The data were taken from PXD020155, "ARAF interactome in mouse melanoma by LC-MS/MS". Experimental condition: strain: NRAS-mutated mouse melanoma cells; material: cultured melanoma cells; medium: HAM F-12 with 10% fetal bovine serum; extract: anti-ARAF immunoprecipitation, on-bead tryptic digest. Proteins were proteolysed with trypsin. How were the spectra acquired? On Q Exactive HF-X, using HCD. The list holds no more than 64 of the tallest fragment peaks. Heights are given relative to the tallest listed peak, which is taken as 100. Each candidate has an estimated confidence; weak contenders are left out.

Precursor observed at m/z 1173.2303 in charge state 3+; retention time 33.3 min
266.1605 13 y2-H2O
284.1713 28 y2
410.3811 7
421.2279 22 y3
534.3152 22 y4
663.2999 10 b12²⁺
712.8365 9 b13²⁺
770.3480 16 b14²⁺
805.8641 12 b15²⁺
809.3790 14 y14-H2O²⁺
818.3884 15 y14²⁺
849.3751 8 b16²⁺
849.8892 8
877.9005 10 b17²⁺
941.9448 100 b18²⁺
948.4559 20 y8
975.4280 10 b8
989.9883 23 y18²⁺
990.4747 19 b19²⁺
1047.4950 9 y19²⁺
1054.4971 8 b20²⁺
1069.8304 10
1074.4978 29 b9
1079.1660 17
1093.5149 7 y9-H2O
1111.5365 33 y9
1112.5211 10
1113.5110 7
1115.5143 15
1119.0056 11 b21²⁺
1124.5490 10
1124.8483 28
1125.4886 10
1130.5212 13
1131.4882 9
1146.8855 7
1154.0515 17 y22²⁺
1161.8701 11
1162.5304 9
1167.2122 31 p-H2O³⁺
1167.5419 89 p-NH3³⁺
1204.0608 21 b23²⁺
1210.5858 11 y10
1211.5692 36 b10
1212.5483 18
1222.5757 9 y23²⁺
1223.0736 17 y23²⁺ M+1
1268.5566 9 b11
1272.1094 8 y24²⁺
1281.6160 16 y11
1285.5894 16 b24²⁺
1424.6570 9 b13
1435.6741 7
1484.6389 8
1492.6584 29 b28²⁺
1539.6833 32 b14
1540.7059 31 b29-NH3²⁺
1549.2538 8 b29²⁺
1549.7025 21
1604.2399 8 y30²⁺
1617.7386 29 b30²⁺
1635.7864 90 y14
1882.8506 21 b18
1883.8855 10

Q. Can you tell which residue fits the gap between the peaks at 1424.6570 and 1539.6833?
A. The spacing comes out at 115.0263. That corresponds to aspartate (D), residue mass 115.0269.

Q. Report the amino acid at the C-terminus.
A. Lysine (K)

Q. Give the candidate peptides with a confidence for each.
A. FYGRNSSYVHGGVDASGKPQEAVYGQNDIHHK
Match confidence: confident

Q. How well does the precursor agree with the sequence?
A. Theoretical m/z 1173.2259; mass error +3.7 ppm.

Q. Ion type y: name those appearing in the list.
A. y2, y3, y4, y8, y9, y10, y11, y14, y18, y19, y22, y23, y24 and y30.

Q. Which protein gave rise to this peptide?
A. Ras GTPase-activating protein-binding protein 2 (G3bp2, P97379), residues 33 to 64.

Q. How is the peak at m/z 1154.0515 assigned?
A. The identity of the m/z 1154.0515 peak is y22²⁺: the last 22 residues (GGVDASGKPQEAVYGQNDIHHK), charge 2+.